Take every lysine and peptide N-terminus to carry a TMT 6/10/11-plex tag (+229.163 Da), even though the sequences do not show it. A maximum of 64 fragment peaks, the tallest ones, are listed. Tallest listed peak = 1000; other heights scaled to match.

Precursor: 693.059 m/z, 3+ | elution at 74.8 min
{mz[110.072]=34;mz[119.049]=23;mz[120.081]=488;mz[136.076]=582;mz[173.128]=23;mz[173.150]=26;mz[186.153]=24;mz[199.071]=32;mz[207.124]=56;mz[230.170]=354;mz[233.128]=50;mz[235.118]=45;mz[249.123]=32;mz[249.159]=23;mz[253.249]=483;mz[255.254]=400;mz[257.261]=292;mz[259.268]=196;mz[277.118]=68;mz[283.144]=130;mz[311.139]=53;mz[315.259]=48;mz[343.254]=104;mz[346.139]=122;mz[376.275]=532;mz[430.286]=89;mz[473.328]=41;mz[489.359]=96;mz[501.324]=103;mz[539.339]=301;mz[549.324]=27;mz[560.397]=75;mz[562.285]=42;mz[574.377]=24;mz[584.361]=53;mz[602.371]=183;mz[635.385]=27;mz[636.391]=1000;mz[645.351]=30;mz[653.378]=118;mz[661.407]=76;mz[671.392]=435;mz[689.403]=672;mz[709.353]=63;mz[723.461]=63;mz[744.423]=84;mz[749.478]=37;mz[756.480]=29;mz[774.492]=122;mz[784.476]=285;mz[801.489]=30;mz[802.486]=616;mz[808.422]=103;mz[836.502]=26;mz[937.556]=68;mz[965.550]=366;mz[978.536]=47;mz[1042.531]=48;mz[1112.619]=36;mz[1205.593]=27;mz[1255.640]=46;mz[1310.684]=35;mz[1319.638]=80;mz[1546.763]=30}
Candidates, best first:
- ISATSIYFESLPYK - 0.99
Modifications: only the fixed ones
Elemental formula: C93[13C]8H155N17[15N]2O27
Backbone bonds with an ion: 13 of 13
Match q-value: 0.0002
Observed mass: 2076.155 Da
Order taken from the database: none
Peaks accounted for: 120.081 (Imm-F); 136.076 (Imm-Y); 230.170 (cleaved tag); 249.123 (internal-FE-CO); 277.118 (internal-FE); 283.144 (internal-YF-CO); 311.139 (internal-YF); 315.259 (a1); 343.254 (b1); 376.275 (y1); 430.286 (b2); 473.328 (a3); 501.324 (b3); 539.339 (y2); 574.377 (a4); 584.361 (b4-H2O); 602.371 (b4); 636.391 (y3); 661.407 (a5); 671.392 (b5-H2O); 689.403 (b5); 749.478 (y4); 774.492 (a6); 784.476 (b6-H2O); 802.486 (b6); 836.502 (y5); 937.556 (a7); 965.550 (b7); 1112.619 (b8); 1310.684 (b10-H2O)

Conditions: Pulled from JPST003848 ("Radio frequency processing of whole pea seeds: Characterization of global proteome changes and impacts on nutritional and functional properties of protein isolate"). Material from Lathyrus oleraceus subsp. oleraceus was analysed. Recorded for this sample: material: seed protein isolate. Protease used: trypsin. Acquisition was done on Q Exactive.